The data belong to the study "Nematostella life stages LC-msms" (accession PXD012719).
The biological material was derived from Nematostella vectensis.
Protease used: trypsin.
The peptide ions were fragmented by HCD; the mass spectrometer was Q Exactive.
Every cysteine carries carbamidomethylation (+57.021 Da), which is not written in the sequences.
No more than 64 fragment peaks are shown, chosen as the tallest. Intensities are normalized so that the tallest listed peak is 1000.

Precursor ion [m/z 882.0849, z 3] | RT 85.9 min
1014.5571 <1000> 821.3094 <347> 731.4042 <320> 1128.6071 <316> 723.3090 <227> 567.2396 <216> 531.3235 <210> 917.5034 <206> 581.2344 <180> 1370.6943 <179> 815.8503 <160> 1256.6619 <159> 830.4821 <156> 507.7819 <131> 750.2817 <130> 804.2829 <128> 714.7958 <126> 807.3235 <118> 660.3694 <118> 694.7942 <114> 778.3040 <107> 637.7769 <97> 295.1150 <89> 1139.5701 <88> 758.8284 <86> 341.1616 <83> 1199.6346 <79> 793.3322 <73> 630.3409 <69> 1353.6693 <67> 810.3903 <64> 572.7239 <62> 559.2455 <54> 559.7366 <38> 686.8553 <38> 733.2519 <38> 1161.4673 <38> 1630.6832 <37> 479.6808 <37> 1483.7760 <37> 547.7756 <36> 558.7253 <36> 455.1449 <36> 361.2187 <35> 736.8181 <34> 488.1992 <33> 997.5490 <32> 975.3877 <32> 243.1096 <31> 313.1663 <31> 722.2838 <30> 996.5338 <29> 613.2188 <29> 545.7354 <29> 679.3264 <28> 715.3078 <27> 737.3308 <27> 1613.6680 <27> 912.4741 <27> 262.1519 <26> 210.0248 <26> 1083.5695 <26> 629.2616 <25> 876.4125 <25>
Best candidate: (carb)-NHCGTHAPGWLNGANPSVAEGIVSR
Reliability: 0.85
Other candidates: something else (0.15)
Modified residues: carbamylation on the N-terminus
Precursor mass error: -1.2 ppm
Matched intensity: 81%
Bond coverage: 19 of 24
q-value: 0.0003
Source protein: UMOD/GP2/OIT3-like D8C domain-containing protein (NEMVEDRAFT_v1g242253, A7S1S9)
Taxon: Nematostella vectensis
Neutral mass: 2643.233 Da
Stretches of unproven order: N1-H2, G4-T5, P8-G9, G21-I22, S24-R25
Fragment ions:
internal NGA: 243.1096
y2: 262.1519
b2: 295.1150
internal PGW: 341.1616
y3: 361.2187
b3: 455.1449
b9-17^2: 479.6808
b9^2: 488.1992
y10^2: 507.7819
y5: 531.3235
b10-17^2: 572.7239
b10^2: 581.2344
b5: 613.2188
b11-17^2: 629.2616
b11^2: 637.7769
y6: 660.3694
b12^2: 694.7942
b13-17^2: 714.7958
b13^2: 723.3090
y7: 731.4042
b6-17: 733.2519
b6: 750.2817
b14^2: 758.8284
b7-17: 804.2829
b15^2: 815.8503
b7: 821.3094
y8: 830.4821
precursor-17^3: 876.4125
y18^2: 912.4741
y9: 917.5034
b9: 975.3877
y10-18: 996.5338
y10: 1014.5571
y11: 1128.6071
b10: 1161.4673
y12: 1199.6346
y13: 1256.6619
y14-17: 1353.6693
y14: 1370.6943
y15: 1483.7760
b15-17: 1613.6680
b15: 1630.6832